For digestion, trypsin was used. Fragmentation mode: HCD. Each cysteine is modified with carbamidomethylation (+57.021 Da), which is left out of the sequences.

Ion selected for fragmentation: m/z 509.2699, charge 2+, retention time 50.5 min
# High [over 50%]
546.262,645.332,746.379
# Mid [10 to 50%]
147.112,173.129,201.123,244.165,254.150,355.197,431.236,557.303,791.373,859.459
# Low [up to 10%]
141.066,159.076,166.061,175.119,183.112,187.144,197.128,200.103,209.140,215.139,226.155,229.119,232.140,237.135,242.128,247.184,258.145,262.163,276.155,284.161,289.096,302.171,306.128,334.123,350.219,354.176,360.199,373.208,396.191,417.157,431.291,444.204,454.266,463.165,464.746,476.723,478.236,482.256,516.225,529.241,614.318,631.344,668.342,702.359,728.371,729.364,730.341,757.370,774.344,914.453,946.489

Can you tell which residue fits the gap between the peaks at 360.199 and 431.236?
The difference is 71.037, which corresponds to alanine (A), residue mass 71.037.

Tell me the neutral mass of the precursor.
Neutral mass = 2 × (m/z − 1.00728) = 1016.525 Da.

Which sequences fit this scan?
ASITVDAQGR
Posterior probability: 99%

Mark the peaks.
746.379: y7, 546.262: y5, 645.332: y6, 431.236: y4, 201.123: internal-SI, 173.129: internal-SI-CO, 254.150: b3-H2O, 244.165: a3, 355.197: b4-H2O, 859.459: y8, 159.076: b2, 215.139: internal-IT, 373.208: b4, 187.144: internal-IT-CO, 197.128: internal-IT-H2O, 360.199: y3, 183.112: internal-SI-H2O, 175.119: y1, 284.161: internal-SIT-H2O, 529.241: y5-NH3, 232.140: y2, 302.171: internal-SIT, 200.103: internal-AQ, 946.489: y9, 141.066: b2-H2O, 464.746: y9-H2O²⁺, 728.371: y7-H2O, 454.266: b5-H2O

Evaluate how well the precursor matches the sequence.
The calculated m/z comes out at 509.2698, for an error of +0.2 ppm.